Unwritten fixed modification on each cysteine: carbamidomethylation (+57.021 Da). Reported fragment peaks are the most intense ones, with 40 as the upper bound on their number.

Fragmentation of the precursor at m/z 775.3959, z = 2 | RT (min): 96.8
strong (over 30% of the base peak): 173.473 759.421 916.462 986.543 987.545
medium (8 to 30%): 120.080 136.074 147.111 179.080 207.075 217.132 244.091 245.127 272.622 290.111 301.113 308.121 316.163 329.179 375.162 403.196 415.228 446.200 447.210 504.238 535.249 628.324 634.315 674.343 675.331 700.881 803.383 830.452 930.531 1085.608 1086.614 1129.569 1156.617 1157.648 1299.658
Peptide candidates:
1) (+43.01)-YTLNVLEGLGDGQK, probability 90%
Modified residues: carbamylation on the N-terminus; Calculated mass: 1548.7784 Da; Bonds covered: 10 of 13; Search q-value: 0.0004; Measured neutral mass: 1548.777 Da
Explained peaks:
  147.111 y1+
  447.210 y4+
  504.238 y5+
  674.343 y7+
  803.383 y8+
  916.462 y9+
  1129.569 y11+
  207.075 b1+
  308.121 b2+
  535.249 b4+
  634.315 b5+
  290.111 b2-H2O+
  403.196 b3-H2O+
  179.080 a1+
  301.113 internal-DGQ
  329.179 internal-TLN
  136.074 imm(Y)

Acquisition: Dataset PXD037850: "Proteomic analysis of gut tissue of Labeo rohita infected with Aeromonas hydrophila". Derived from Labeo rohita. Conditions of this sample: material: intestine tissue; treatment: vehicle (PBS injection); time: 48 hours post infection. Digestion enzyme: trypsin. Peptides were fragmented with HCD and the spectra were recorded on Orbitrap Fusion.